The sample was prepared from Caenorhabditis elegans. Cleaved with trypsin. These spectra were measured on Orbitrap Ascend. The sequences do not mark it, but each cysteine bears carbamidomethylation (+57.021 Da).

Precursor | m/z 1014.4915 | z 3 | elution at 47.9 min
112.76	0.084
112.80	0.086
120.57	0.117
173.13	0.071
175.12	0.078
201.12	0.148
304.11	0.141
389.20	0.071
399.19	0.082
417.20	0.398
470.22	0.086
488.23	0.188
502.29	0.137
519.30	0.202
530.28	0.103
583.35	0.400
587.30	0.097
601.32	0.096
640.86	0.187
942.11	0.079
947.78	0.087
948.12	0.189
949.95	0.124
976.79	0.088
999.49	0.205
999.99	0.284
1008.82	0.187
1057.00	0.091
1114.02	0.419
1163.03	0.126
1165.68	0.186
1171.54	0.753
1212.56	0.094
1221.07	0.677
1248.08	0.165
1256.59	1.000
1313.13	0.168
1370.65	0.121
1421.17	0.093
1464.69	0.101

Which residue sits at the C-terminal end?
That is arginine (R).

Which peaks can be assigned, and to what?
y1 +R 175.12
y10^2 519.30
y11 +K 1165.68
y11^2 583.35
y12^2 +D 640.86
y17^2 949.95
y18^2 +V 999.49
y19^2 +D 1057.00
y20^2 +N 1114.02
y21^2 +D 1171.54
y22^2 +V 1221.07
y23^2 +A 1256.59
y24^2 +I 1313.13
y25^2 +D 1370.65
y26^2 +T 1421.17
y26^3 947.78
y27^2 +S 1464.69
y27^3 976.79
b2 +IS 201.12
b4 +TD 417.20
b5 +I 530.28
b6 +A 601.32
y22-NH3^2 1212.56
y23-NH3^2 1248.08
b4-H2O 399.19
a2 173.13
a4 389.20
a5 502.29
parent-NH3^3 1008.82
STD internal 304.11
y26^3+i 948.12
y18^2+i 999.99

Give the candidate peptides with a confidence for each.
ISTDIAVDNDVNMEEDDKPGPSRPATVR - high